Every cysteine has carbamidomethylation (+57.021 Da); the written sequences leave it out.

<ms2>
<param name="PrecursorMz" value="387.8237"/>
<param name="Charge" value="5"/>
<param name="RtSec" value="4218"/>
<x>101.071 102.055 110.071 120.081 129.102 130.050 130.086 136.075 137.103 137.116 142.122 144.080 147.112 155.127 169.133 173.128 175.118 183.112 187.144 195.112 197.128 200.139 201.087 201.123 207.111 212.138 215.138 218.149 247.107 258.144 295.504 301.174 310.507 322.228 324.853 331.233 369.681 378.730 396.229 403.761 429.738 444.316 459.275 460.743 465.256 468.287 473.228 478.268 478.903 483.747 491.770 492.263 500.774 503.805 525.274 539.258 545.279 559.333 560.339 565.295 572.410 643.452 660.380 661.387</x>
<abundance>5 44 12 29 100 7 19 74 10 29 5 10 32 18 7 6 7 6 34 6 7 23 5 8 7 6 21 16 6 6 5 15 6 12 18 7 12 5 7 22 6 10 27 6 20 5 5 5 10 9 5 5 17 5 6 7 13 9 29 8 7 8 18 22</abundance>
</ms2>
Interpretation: TKKNKEEAAEYAKLLAK
Assignment confidence: very high, 99%
Next best: none close
PTMs: none | Molecular formula: C86H147N23O27 | Error: -0.8 ppm | Bonds covered: 10 of 16 | Measured neutral mass: 1934.082 Da
Peaks accounted for:
immonium E	102.055
y1-H2O	129.102
y1-NH3	130.086
immonium Y	136.075
y1	147.112
y2-H2O	200.139
y2-NH3	201.123
b2-H2O	212.138
y2	218.149
b8^3	310.507
y6^2	322.228
y3	331.233
y7^2	403.761
b7^2	429.738
y4	444.316
y8-H2O^2	459.275
b8^2	465.256
y8^2	468.287
b9-H2O^2	491.770
b9-NH3^2	492.263
b9^2	500.774
y9^2	503.805
b10^2	565.295
y5	572.410
y6	643.452

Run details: The sample derives from Homo sapiens. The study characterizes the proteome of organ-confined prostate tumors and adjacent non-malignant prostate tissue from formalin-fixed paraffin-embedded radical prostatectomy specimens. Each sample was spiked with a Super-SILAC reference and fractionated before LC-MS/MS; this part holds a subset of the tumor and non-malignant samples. FFPE tissue protein extraction, Super-SILAC heavy reference spike-in, FASP digestion, strong anion exchange (SAX) fractionation into six fractions, LC-MS/MS on Q Exactive. Experimental condition: material: prostate tissue (FFPE radical prostatectomy); extract: whole cell protein extract, SAX fractionated; method: Super-SILAC spike-in reference, Q Exactive. Digestion: trypsin. Ion dissociation was performed by HCD.